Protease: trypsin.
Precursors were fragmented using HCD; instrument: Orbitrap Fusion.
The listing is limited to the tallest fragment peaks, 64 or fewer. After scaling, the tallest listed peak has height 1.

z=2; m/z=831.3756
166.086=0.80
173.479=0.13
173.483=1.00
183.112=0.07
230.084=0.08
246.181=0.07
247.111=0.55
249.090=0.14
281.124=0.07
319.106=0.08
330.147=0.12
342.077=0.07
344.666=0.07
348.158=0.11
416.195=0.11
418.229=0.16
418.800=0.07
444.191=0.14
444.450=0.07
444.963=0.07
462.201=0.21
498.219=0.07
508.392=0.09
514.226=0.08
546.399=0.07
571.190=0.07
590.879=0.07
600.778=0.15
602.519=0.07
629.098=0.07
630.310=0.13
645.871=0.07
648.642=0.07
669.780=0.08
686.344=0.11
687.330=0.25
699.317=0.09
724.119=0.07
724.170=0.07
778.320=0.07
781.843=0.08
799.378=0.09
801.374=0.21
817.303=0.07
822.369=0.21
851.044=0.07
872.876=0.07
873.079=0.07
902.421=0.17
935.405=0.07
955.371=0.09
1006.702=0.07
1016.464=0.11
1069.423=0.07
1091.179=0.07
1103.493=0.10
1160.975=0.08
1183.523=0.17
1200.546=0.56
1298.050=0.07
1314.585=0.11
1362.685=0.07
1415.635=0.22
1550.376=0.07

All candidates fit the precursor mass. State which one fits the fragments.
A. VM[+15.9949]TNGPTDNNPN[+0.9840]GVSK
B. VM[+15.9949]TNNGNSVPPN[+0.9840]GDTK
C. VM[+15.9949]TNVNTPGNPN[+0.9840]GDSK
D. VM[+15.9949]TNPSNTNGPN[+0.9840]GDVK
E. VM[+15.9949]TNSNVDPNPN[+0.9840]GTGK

Answer: D (VM[+15.9949]TNPSNTNGPN[+0.9840]GDVK). Ion types: b and y; matched: 8 for A, 8 for B, 8 for C, 16 for D and 8 for E.

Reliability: high
Ion assignments: 1200.546 = y(12), 247.111 = b(2), 687.330 = y(7), 1415.635 = y(14), 801.374 = y(8), 822.369 = p-H2O++, 462.201 = b(4), 902.421 = y(9), 1183.523 = y(12)-NH3, 418.229 = y(4), 600.778 = y(12)++, 444.191 = b(4)-H2O, 249.090 = internal M[+15.9949]T, 630.310 = y(6), 330.147 = b(3)-H2O, 348.158 = b(3), 1314.585 = y(13), 1016.464 = y(10), 1103.493 = y(11), 699.317 = y(14)-H2O++, 799.378 = p-CH4SO++, 781.843 = y(15)++, 514.226 = internal PSNTN, 183.112 = b(2)-CH4SO, 246.181 = y(2)